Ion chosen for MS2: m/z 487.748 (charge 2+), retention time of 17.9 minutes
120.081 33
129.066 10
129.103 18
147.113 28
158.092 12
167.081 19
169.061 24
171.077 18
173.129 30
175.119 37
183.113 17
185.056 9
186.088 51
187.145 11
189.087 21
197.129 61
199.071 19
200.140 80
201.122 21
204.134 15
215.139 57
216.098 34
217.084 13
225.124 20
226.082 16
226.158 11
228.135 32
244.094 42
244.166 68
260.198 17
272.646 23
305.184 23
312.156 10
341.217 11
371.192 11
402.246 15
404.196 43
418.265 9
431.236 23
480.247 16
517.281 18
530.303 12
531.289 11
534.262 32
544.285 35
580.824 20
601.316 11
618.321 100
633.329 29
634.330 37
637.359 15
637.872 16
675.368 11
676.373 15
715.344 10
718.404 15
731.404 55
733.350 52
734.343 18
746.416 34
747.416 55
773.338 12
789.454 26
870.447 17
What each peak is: y1-NH3 (158.09), y1 (175.12), a2 (216.10), b2-H2O (226.08), b2 (244.09), y3 (402.25), y4 (531.29), y5 (618.32), y6 (731.40)
Suggested sequence: NEISELNR, confident
Mods: none
Elemental formula: C39H67N13O16
Calculated monoisotopic mass: 973.4829 Da
Matched intensity: 19%
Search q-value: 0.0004
Source protein: KRT4 protein (KRT4, A4IFP2)
Residues: 363-370
Species: Bos taurus
Measured neutral mass: 973.481 Da

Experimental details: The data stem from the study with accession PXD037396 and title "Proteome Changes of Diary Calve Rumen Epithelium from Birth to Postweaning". The sample under study is from Bos taurus. Experimental condition: strain: Holstein; material: rumen epithelium. Peptides were produced with trypsin as the protease. The fragmentation method was HCD, and the measurements were made on Q Exactive HF.